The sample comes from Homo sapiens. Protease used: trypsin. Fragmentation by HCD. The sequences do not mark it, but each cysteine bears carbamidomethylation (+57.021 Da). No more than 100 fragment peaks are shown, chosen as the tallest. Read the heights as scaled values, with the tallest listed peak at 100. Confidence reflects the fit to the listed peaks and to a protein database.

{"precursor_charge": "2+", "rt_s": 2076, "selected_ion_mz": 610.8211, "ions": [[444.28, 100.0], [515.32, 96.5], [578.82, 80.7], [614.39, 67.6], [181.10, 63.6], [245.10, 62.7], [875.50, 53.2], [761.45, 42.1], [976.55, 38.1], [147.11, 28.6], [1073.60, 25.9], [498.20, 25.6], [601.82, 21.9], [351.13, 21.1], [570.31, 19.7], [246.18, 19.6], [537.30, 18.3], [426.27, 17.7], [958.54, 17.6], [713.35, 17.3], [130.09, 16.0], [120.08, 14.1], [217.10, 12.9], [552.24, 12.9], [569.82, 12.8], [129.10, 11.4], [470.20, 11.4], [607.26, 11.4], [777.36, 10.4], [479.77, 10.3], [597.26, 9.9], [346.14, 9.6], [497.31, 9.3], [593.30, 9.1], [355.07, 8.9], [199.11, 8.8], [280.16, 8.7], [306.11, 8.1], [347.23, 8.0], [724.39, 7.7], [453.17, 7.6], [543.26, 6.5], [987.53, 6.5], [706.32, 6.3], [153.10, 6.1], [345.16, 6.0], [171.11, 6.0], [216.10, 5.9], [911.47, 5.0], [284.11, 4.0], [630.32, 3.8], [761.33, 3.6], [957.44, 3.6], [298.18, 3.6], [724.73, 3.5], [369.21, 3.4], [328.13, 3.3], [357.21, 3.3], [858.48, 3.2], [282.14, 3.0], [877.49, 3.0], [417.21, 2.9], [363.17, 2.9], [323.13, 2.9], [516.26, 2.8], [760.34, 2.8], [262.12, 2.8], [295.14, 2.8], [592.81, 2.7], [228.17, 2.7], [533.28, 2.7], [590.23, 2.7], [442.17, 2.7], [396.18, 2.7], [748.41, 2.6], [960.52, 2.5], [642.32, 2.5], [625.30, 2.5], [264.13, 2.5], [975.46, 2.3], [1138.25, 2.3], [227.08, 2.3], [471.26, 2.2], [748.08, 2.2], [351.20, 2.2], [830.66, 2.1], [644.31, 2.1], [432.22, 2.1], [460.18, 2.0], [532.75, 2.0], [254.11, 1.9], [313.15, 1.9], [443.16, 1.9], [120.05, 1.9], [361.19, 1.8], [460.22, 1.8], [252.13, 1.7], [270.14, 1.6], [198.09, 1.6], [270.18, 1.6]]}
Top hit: M[Oxidation]PTNFVAPTVK (very strong)
Modified residues: oxidation on M1
Molecular formula: C55H89N13O16S
Precursor mass error: +0.5 ppm
Explained intensity: 79%
Bonds covered: 10 of 10
Source protein: Protein Daple (CCDC88C, Q9P219)
Residues: 1724-1734
Species: Homo sapiens
Neutral mass: 1219.628 Da
Peak identities:
- y1 +K, 147.11
- y2 +V, 246.18
- y3 +T, 347.23
- y4 +P, 444.28
- y5 +A, 515.32
- y6 +V, 614.39
- y7 +F, 761.45
- y8 +N, 875.50
- y9 +T, 976.55
- y10 +P, 1073.60
- y10^2+, 537.30
- b2 +M[Oxidation]P, 245.10
- b3 +T, 346.14
- b5 +NF, 607.26
- b6 +V, 706.32
- b7 +A, 777.36
- b9 +PT, 975.46
- y1-18, 129.10
- y1-17, 130.09
- y2-18, 228.17
- y4-18, 426.27
- y5-18, 497.31
- y8-17, 858.48
- y9-18, 958.54
- y9-18^2+, 479.77
- b2-64, 181.10
- b2-18, 227.08
- b3-64, 282.14
- b3-18, 328.13
- b4-18, 442.17
- b4-17, 443.16
- b5-64, 543.26
- b5-17, 590.23
- b6-64, 642.32
- b7-17, 760.34
- b9-18, 957.44
- a1, 120.05
- a2, 217.10
- precursor-64^2+, 578.82
- precursor-18^2+, 601.82
- int(VA), 171.11
- int(TN-18), 198.09
- int(PT), 199.11
- int(TN), 216.10
- int(NF), 262.12
- int(PTV-18), 280.16
- int(PTN-18), 295.14
- int(PTV), 298.18
- int(PTN), 313.15
- int(TNF-18), 345.16
- int(NFV), 361.19
- int(TNF), 363.17
- int(VAPT), 369.21
- int(NFVA), 432.22
- Imm-F, 120.08